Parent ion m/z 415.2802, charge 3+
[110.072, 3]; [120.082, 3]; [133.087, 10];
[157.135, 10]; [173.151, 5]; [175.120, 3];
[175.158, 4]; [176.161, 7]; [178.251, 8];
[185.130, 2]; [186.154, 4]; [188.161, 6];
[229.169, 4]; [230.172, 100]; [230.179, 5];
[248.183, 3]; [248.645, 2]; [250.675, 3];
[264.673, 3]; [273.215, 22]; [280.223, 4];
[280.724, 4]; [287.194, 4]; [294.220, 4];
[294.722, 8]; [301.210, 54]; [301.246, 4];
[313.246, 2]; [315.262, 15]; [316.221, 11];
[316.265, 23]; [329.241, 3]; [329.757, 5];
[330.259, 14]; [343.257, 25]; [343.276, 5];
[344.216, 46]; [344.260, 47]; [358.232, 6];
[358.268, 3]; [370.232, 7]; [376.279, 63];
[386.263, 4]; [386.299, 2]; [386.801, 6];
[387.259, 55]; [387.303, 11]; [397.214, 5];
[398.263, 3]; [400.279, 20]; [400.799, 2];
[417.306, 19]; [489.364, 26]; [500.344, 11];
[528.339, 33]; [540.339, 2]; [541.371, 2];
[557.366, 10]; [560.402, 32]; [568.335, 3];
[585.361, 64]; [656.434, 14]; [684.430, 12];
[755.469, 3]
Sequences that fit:
1. (tmt)-LGQGVAIK(tmt) (prob. 99%)
Mass error: +9.8 ppm
Intensity explained: 48%
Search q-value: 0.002
Source protein: Peptidase M42 family protein (Dhaf_2766, B8FX71)
Residues: 239-246
Organism: Desulfitobacterium hafniense
Order not fixed by the main ion series: none
Ion assignments:
[110.072, 3] ?; [120.082, 3] ?; [133.087, 10] ?;
[157.135, 10] ?; [173.151, 5] ?; [175.120, 3] ?;
[175.158, 4] ?; [176.161, 7] ?; [178.251, 8] ?;
[185.130, 2] ?; [186.154, 4] ?; [188.161, 6] ?;
[229.169, 4] ?; [230.172, 100] intact tag; [230.179, 5] ?;
[248.183, 3] ?; [248.645, 2] ?; [250.675, 3] ?;
[264.673, 3] ?; [273.215, 22] ?; [280.223, 4] ?;
[280.724, 4] ?; [287.194, 4] ?; [294.220, 4] ?;
[294.722, 8] ?; [301.210, 54] ?; [301.246, 4] ?;
[313.246, 2] ?; [315.262, 15] a1; [316.221, 11] ?;
[316.265, 23] ?; [329.241, 3] ?; [329.757, 5] ?;
[330.259, 14] ?; [343.257, 25] b1; [343.276, 5] ?;
[344.216, 46] ?; [344.260, 47] ?; [358.232, 6] ?;
[358.268, 3] y1-H2O; [370.232, 7] ?; [376.279, 63] y1;
[386.263, 4] ?; [386.299, 2] ?; [386.801, 6] ?;
[387.259, 55] ?; [387.303, 11] ?; [397.214, 5] ?;
[398.263, 3] ?; [400.279, 20] b2; [400.799, 2] ?;
[417.306, 19] ?; [489.364, 26] y2; [500.344, 11] a3;
[528.339, 33] b3; [540.339, 2] ?; [541.371, 2] ?;
[557.366, 10] a4; [560.402, 32] y3; [568.335, 3] b4-NH3;
[585.361, 64] b4; [656.434, 14] a5; [684.430, 12] b5;
[755.469, 3] b6

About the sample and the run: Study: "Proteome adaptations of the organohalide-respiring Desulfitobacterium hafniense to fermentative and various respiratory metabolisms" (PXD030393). Material from Desulfitobacterium hafniense DCB-2 was analysed. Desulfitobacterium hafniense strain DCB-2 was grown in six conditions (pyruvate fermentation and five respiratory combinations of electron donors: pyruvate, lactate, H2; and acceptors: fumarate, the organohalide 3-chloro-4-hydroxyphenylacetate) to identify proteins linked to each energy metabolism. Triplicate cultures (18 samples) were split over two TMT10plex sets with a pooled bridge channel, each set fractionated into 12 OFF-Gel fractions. The sample: strain: DCB-2; material: cells; extract: OFF-Gel peptide fraction; fraction: 12. Proteins were cut into peptides with trypsin. The spectra come from Orbitrap Fusion Lumos, and fragmentation was by HCD.